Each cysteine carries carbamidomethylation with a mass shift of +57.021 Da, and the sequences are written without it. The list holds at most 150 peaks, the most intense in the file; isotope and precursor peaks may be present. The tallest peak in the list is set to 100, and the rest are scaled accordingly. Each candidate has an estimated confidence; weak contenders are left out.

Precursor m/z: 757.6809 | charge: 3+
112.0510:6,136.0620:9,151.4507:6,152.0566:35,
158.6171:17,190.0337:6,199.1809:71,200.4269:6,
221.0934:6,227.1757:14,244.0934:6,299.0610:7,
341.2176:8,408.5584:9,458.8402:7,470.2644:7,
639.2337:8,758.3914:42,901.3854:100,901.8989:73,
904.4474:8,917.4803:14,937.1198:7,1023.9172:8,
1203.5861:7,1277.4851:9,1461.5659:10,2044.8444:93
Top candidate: LINDDDVHYNCRAYFNNK
Reliability: low
Measured neutral mass: 2270.021 Da
Assigned peaks: 199.18 = a2, 227.18 = b2, 341.22 = b3, 2044.84 = y16

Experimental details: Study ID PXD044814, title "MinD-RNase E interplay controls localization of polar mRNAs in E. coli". The sample analysed here came from Escherichia coli. Experimental condition: strain: chi1488 (minicell-producing); material: minicells (cell poles); extract: anti-GFP pull-down of MS2-GFP-bound RNA, on-bead tryptic digest. The digest was prepared with trypsin. Acquired on Q Exactive Plus. Charge deconvolution was applied to those fragments whose charge was readable.